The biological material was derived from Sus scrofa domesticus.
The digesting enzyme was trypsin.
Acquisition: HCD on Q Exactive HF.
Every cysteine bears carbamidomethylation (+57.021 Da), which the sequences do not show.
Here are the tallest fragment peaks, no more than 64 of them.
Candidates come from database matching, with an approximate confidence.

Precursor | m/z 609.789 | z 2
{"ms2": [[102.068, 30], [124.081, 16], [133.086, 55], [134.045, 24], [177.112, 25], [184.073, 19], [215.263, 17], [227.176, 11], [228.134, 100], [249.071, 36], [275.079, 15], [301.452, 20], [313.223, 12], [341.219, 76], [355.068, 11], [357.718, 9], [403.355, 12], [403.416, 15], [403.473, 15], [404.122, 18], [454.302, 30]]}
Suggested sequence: [+43.0058]-ALLLLCGGEDD (prob. 85%) or none of these (prob. 15%)
Monoisotopic mass: 1217.5598 Da | Bond coverage: 5 of 10 | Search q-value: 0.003
Labelled peaks:
mz,ion
134.05,y1
249.07,y2
228.13,b2
341.22,b3
454.30,b4
313.22,a3
227.18,int LL
275.08,int CGG
404.12,int CGGE